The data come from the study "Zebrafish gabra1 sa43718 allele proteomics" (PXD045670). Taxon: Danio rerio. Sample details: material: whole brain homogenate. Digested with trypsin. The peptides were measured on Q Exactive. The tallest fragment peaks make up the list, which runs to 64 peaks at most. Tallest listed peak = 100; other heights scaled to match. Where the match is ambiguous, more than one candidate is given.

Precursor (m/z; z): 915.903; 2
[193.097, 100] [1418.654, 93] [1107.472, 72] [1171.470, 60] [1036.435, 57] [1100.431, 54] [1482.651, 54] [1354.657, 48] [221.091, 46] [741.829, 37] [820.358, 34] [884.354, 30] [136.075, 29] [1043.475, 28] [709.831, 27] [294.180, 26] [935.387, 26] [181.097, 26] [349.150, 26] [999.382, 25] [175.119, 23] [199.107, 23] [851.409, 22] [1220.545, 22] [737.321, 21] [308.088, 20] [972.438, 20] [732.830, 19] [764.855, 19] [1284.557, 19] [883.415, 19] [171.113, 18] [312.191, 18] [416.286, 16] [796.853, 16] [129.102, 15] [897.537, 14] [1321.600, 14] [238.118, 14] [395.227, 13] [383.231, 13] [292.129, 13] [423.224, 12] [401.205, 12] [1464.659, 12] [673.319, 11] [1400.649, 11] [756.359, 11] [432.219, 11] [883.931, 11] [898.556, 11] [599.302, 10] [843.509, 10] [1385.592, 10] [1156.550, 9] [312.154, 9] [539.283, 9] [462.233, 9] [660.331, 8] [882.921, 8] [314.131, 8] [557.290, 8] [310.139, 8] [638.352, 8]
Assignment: VAEYC(+57.02)ENNYVQAQDK (low)
Measured neutral mass: 1829.791 Da
Ions assigned: 851.409 [y(7)], 171.113 [b(2)], 129.102 [y(1)-H2O], 136.075 [Imm-Y]